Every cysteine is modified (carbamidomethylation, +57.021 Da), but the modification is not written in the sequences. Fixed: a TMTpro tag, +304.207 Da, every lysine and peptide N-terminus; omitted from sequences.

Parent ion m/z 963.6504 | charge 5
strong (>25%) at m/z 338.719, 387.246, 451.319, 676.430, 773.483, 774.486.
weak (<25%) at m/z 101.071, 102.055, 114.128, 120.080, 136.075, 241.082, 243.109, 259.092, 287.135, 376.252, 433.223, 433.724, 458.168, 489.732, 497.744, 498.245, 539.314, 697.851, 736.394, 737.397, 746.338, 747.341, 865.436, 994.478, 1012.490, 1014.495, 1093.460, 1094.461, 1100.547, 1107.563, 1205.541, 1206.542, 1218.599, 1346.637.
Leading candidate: AYS(ph)QEEITQGFEETGDTLYAPY(ph)STHFQLQNQPPQK (confidence 40%) or AYS(ph)QEEITQGFEETGDTLY(ph)APYSTHFQLQNQPPQK (confidence 35%) or another sequence or form (confidence 25%)
Fragment ions for the leading candidate: y1 +K at 451.319; y3 +PQ at 676.430; y3^2+ at 338.719; y4 +P at 773.483; y4^2+ at 387.246; b1 +A at 376.252; b2 +Y at 539.314; b7 at 1205.541; b4-H3PO4 at 736.394; b5-H3PO4 at 865.436; b6-H3PO4 at 994.478; b7-H3PO4 at 1107.563; internal-EE-H2O at 241.082; internal-QN at 243.109; internal-EE at 259.092; internal-TQG at 287.135; imm(Q) at 101.071; imm(E) at 102.055; imm(F) at 120.080; imm(Y) at 136.075; b7 M+1 at 1206.542

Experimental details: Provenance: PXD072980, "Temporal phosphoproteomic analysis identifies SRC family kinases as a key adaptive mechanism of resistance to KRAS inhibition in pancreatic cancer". In terms of species, the sample is from Homo sapiens. Sample details: strain: Panc 04.03; material: pancreatic cancer cells. Digestion enzyme: trypsin. Spectra were recorded on Orbitrap Exploris 480 using HCD fragmentation.